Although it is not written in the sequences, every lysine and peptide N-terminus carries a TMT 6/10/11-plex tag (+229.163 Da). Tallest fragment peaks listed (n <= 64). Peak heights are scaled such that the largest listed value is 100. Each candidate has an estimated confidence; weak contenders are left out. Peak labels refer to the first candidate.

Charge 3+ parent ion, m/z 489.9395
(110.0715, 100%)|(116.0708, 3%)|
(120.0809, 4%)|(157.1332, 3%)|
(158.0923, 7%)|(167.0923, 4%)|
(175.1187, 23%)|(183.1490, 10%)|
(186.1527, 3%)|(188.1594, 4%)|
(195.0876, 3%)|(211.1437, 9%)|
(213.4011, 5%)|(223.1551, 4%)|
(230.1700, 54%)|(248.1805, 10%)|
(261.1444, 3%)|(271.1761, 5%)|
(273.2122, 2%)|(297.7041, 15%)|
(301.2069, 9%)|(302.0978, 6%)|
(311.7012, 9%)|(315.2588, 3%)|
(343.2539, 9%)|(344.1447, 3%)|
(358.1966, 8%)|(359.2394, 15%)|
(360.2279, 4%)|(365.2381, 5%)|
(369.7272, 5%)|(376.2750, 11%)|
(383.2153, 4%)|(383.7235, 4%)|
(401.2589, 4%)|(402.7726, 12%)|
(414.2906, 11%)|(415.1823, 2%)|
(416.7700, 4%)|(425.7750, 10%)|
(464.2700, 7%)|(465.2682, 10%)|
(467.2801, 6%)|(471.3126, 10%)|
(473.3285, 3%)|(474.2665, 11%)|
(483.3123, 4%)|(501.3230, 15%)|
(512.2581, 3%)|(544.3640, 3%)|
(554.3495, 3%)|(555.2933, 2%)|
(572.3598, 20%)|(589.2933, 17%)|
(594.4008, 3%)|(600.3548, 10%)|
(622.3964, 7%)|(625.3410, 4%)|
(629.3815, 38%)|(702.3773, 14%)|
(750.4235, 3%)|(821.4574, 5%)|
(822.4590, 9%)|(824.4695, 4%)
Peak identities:
175.1187: y_1 +R
359.2394: y_3 +AL
474.2665: y_4 +D
589.2933: y_5 +D
702.3773: y_6 +I
301.2069: b_1 +A
414.2906: b_2 +L
501.3230: b_3 +S
572.3598: b_4 +A
629.3815: b_5 +G
383.7235: b_6++ +H
555.2933: b_9++ +IDD
158.0923: y_1-NH3
271.1761: y_2-NH3
483.3123: b_3-H2O
554.3495: b_4-H2O
273.2122: a_1
473.3285: a_3
544.3640: a_4
167.0923: internal GH-CO
195.0876: internal GH
302.0978: internal DDA
344.1447: internal IDD
415.1823: internal IDDA
110.0715: imm(H)
230.1700: tag ion
First choice: ALSAGHIDDALR
P(correct): 0.99
Modifications: only the fixed ones
Formula: C60[13C]4H107N18[15N]O20
Monoisotopic mass: 1466.8044 Da
Precursor error: -5.3 ppm
Bond coverage: 10 of 11
Protein match: Stress-induced-phosphoprotein 1 (STIP1, F7E1X2)
Residues: 14-25

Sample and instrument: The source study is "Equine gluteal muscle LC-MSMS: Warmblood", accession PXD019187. Sample origin: Equus caballus. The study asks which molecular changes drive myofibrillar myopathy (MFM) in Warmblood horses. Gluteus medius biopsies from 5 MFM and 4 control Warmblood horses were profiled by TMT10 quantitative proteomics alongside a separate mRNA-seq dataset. Experimental condition: strain: Warmblood; material: gluteus medius muscle; mixed groups: myofibrillar myopathy and control horses in one TMT10 set; extract: RIPA buffer protein extract, tryptic peptides. The sample was digested using trypsin. Instrument for these spectra: Q Exactive HF.